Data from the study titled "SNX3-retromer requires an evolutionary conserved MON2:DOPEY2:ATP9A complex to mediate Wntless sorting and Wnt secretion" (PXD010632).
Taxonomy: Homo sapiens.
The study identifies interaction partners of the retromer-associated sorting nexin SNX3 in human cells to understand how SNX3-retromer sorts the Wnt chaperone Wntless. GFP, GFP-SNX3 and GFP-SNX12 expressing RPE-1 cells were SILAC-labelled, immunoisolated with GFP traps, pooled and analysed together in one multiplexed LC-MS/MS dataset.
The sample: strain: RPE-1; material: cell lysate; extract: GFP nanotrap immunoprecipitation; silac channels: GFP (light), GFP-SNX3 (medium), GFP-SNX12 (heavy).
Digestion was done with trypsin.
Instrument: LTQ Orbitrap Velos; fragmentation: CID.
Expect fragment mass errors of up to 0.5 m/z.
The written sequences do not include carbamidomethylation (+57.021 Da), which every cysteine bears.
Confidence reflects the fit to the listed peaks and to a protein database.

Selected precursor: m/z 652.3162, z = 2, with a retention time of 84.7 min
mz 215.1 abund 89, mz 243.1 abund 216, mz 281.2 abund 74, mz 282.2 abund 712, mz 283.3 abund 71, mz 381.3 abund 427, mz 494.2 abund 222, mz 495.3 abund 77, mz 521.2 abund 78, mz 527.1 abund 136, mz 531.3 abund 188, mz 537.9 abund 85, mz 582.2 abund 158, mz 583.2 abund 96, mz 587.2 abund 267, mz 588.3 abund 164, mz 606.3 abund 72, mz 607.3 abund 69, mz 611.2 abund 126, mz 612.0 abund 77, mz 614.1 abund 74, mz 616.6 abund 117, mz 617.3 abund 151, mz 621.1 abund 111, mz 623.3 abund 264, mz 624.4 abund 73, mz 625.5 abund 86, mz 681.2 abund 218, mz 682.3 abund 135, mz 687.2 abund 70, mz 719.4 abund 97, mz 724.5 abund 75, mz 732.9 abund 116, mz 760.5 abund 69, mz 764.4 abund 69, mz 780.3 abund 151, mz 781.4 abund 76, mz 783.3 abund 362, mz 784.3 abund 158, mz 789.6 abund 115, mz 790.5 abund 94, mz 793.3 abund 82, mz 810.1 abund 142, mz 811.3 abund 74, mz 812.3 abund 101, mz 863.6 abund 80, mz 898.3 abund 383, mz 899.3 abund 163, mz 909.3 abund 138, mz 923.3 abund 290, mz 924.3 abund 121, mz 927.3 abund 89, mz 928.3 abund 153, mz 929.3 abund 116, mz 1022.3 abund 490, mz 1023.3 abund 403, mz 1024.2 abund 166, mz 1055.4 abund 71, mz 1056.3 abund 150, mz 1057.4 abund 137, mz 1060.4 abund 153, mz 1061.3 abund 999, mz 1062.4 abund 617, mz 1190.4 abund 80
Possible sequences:
1. IEYDCELVPR[Label:13C(6)15N(4)], probability 0.99
Molecular formula: C50[13C]6H88N10[15N]4O19S
Calculated mass: 1302.6154 Da
Precursor error: +1.9 ppm
Explained intensity: 61%
Bond coverage: 8 of 9
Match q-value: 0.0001
Neutral mass: 1302.618 Da
Peaks accounted for: 215.1 (a2), 243.1 (b2), 282.2 (y2), 381.3 (y3), 494.2 (y4), 495.3 (y4 isotope), 521.2 (b4), 531.3 (y8^2), 606.3 (y5-NH3), 623.3 (y5), 624.4 (y5 isotope), 681.2 (b5), 783.3 (y6), 784.3 (y6 isotope), 810.1 (b6), 811.3 (b6 isotope), 898.3 (y7), 899.3 (y7 isotope), 923.3 (b7), 924.3 (b7 isotope), 1022.3 (b8), 1023.3 (b8 isotope), 1061.3 (y8), 1062.4 (y8 isotope), 1190.4 (y9)